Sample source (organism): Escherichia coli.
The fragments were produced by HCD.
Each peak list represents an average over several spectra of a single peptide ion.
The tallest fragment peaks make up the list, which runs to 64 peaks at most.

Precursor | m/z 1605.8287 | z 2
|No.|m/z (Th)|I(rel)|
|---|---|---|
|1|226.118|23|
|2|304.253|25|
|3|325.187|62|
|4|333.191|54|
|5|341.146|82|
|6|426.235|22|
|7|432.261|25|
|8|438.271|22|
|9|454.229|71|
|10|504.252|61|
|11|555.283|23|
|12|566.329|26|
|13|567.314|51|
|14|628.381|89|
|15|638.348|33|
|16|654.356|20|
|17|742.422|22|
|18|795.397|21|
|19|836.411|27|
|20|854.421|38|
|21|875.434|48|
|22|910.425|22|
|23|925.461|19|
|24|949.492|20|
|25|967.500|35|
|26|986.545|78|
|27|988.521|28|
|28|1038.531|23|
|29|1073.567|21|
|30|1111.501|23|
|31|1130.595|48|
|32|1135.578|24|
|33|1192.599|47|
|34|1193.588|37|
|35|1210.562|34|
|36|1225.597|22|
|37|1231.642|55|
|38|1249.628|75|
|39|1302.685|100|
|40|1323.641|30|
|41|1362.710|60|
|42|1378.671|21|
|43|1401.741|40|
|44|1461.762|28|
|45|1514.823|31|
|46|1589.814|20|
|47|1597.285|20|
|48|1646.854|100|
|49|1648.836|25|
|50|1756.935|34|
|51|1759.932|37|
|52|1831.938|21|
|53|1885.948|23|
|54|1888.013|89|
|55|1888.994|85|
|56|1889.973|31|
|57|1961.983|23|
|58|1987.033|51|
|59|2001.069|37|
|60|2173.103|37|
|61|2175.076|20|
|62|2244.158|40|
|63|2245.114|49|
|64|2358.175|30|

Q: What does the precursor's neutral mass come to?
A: Applying (m/z − 1.00728) × 2 yields 3209.643 Da.

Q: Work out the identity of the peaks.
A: 333.191 -> y3 +TGR; 504.252 -> y6 +GGG; 875.434 -> y10; 988.521 -> y11 +L; 1135.578 -> y12 +F; 1192.599 -> y13 +G; 1249.628 -> y14 +G; 1362.710 -> y15 +L; 1461.762 -> y16 +V; 1589.814 -> y18 +GA; 1646.854 -> y19 +G; 1759.932 -> y20 +I; 1888.013 -> y22 +GA; 2001.069 -> y23 +I; 325.187 -> b3 +PVQ; 438.271 -> b4 +I; 566.329 -> b5 +Q; 795.397 -> b8 +GGD; 910.425 -> b9 +D; 1111.501 -> b11 +SN; 1210.562 -> b12 +V; 1323.641 -> b13 +I; 1961.983 -> b21; 1231.642 -> y14-H2O; 1514.823 -> y17-H2O; 1378.671 -> y31-NH3 2+; 1831.938 -> b20-NH3; 1597.285 -> precursor-NH3 2+; 1193.588 -> y13 isotope; 1888.994 -> y22 isotope; 1889.973 -> y22 2nd isotope

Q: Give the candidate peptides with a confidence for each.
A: PVQIQGGDDSNVIGAIGGAVLGGFLGNTVGGGTGR [0.99]